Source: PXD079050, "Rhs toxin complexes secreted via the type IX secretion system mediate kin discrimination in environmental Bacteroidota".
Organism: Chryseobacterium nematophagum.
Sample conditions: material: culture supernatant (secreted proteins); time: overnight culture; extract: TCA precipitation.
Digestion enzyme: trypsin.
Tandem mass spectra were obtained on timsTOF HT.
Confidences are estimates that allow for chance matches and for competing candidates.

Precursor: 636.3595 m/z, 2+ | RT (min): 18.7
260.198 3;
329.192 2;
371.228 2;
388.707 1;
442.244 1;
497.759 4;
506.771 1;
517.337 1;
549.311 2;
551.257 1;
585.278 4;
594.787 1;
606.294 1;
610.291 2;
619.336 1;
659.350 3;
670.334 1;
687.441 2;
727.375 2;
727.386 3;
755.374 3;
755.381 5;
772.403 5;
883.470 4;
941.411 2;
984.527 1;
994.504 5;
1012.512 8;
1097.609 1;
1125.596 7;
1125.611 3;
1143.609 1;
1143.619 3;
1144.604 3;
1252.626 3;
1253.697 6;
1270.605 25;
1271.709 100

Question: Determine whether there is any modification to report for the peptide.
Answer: No, nothing to report.

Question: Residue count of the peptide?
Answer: Residue count: 11.

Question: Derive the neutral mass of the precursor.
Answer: Evaluating 2 × (m/z − 1.00728) gives 1270.704 Da.

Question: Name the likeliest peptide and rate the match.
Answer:
* NARQDGLKELK (prob. 99%)

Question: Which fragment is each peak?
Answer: y2 at 260.198; y3-H2O at 371.228; b8²⁺ at 442.244; b9-H2O²⁺ at 497.759; b9²⁺ at 506.771; y4 at 517.337; b5 at 585.278; y6 at 687.441; a7 at 727.386; b7 at 755.381; b8 at 883.470; a9 at 984.527; b9-H2O at 994.504; b9 at 1012.512; a10 at 1097.609; b10 at 1125.596; prec at 1271.709

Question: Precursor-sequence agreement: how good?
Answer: From the calculated m/z, 636.3570, an error of +4.0 ppm follows.

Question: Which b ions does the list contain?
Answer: b5, b7, b8, b9 and b10.